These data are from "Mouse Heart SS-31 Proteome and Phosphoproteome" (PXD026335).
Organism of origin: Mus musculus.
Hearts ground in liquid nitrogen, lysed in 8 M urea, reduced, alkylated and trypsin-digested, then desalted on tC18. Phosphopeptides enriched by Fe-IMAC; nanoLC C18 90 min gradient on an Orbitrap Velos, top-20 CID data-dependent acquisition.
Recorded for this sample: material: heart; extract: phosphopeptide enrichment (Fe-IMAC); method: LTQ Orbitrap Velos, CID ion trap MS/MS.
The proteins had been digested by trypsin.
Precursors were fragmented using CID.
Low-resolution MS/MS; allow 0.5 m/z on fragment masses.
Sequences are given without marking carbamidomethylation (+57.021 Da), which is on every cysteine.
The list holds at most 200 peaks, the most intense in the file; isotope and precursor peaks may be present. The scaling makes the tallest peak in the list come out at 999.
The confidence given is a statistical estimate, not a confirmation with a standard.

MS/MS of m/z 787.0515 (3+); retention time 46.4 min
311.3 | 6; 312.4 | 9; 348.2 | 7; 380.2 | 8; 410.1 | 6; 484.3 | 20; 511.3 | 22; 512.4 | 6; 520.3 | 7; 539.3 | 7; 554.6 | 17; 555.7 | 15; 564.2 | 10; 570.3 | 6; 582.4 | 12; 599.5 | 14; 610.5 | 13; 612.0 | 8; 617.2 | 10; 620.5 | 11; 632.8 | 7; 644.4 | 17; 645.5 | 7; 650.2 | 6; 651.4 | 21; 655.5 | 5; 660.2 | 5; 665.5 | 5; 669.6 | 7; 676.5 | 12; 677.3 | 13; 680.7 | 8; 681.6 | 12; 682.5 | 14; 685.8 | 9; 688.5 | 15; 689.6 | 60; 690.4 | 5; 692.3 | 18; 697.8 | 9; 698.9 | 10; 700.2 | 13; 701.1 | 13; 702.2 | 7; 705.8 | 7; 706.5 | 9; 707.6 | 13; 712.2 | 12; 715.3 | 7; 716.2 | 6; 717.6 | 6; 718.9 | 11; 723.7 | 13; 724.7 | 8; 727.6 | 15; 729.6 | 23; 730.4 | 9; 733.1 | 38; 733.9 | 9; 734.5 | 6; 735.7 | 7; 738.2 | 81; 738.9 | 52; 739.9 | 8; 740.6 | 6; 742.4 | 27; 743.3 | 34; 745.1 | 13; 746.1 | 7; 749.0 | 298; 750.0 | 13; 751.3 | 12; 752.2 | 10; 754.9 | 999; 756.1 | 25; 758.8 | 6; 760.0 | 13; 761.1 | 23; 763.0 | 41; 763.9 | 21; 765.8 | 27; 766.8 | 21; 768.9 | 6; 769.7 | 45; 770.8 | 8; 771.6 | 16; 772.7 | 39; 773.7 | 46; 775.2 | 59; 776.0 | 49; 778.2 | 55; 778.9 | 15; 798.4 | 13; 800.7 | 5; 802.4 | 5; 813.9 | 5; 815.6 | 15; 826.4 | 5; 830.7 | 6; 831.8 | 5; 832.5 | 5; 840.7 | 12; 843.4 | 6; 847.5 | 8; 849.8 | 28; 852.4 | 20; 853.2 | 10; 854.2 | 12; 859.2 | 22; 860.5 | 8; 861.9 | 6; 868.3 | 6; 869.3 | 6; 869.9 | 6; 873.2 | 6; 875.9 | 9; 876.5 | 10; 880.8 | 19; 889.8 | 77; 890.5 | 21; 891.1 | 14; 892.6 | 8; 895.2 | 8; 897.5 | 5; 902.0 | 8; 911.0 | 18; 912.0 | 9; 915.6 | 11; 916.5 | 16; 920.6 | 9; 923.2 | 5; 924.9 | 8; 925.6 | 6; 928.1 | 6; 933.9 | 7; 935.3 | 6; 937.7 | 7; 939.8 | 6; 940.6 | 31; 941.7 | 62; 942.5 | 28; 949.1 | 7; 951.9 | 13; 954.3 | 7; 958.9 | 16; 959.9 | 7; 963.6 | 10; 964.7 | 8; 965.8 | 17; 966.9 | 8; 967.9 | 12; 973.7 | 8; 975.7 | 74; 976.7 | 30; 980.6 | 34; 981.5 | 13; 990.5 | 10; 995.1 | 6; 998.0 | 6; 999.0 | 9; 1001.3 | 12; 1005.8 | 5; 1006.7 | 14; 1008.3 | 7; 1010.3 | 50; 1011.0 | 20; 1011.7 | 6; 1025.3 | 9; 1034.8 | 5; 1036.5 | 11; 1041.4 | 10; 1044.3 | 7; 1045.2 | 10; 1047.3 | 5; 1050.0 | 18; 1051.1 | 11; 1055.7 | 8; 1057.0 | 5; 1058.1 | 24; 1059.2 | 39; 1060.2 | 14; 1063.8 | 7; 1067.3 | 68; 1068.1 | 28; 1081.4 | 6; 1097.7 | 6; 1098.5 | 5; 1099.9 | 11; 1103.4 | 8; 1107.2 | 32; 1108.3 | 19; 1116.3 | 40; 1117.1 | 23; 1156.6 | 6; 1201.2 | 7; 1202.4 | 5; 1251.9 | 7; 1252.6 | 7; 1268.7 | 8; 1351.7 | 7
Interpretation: no confident match
Observed mass: 2358.133 Da